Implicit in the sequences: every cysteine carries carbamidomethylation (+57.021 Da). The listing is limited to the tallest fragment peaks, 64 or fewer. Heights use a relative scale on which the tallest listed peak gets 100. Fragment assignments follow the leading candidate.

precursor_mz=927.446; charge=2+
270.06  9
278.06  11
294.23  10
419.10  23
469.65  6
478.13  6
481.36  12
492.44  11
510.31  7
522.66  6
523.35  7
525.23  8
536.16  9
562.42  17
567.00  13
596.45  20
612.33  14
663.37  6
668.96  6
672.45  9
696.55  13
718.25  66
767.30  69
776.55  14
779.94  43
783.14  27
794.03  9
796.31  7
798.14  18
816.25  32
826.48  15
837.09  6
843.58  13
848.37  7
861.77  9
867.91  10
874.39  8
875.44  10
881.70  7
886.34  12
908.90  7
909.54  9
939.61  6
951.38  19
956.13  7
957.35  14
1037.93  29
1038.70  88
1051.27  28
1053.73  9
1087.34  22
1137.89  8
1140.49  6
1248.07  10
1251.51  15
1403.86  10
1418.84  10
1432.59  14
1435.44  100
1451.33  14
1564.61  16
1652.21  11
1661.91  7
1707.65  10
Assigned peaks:
767.30 → y6
951.38 → y8 +AI
1435.44 → y13
718.25 → y13(2+)
1564.61 → y14 +E
826.48 → y15(2+) +S
419.10 → b4
816.25 → b8
1087.34 → b11 +SAI
1707.65 → b16
867.91 → y16-18(2+)
886.34 → b9-17
957.35 → b10-17
1140.49 → b12-18
1432.59 → b14-18
Interpretation: TTSEPNSVSAIAEYQEK [very high]
Modifications: none | Molecular formula: C78H124N20O32 | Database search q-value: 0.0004 | Measured neutral mass: 1852.877 Da | Cleavage: one end was not made by the enzyme | Residues whose order the peaks leave open: P5-V8, A10-I11, A12-E16

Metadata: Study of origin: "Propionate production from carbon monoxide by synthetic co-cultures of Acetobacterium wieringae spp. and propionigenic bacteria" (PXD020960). Organisms in this study: Acetobacterium wieringae and Anaerotignum neopropionicum DSM 3847. Recorded for this sample: strain: Acetobacterium wieringae strain JM + Anaerotignum neopropionicum DSM 3847; material: cell pellet; treatment: carbon monoxide with 20 mM acetate; medium: basal medium with 1 mM formate, 0.1 g/L yeast extract, 20 mM acetate, CO/N2/CO2 (50:30:20) headspace; time: day 15; extract: SDS lysate, in-gel trypsin digest; fraction: gel slice 3. Peptides were generated by digestion with trypsin. Precursors were fragmented using CID; instrument: LTQ Orbitrap. Fragment masses are of low resolution, good to about 0.5 m/z.